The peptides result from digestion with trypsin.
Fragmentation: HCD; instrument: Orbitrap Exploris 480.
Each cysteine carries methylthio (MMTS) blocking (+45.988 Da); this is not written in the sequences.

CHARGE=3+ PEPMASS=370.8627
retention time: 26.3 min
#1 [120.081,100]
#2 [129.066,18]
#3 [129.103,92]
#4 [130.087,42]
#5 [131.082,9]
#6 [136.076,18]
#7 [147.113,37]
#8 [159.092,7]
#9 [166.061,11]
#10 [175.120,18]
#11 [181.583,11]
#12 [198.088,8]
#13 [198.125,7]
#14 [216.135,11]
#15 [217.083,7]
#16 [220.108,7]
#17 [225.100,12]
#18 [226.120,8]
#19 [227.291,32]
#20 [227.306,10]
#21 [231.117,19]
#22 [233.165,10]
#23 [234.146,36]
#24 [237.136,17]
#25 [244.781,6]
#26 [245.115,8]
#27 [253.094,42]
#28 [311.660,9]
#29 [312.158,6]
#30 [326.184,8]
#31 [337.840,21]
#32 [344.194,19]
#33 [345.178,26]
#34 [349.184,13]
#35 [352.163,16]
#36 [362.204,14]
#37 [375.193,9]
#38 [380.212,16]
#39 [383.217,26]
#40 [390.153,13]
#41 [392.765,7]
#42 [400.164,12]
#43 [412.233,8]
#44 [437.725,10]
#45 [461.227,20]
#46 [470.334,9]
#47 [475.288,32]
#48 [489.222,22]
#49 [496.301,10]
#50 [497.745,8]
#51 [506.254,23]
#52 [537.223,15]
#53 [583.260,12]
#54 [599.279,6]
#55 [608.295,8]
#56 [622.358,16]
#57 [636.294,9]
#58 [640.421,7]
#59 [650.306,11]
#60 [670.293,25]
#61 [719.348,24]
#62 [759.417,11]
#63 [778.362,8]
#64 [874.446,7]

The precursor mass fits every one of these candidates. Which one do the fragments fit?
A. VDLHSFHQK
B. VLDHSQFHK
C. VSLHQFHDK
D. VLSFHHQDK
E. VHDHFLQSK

The answer is E. For the b and y ions, the match counts are 3 for A, 2 for B, 2 for C, 2 for D and 16 for E.

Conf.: 0.99
Ions assigned: 120.08 immonium F, 129.10 y1-H2O, 130.09 y1-NH3, 147.11 y1, 216.14 y2-H2O, 225.10 int HD-CO, 234.15 y2, 237.14 b2, 245.12 b4++, 253.09 int HD, 337.84 y8+++, 344.19 y3-H2O, 345.18 y3-NH3, 352.16 b3, 362.20 y3, 375.19 b6++, 380.21 y6++, 390.15 int HDH, 400.16 int DHF, 437.73 y7++, 461.23 a4, 475.29 y4, 489.22 b4, 497.75 y8-NH3++, 506.25 y8++, 537.22 int HDHF, 608.30 a5, 622.36 y5, 636.29 b5, 759.42 y6, 874.45 y7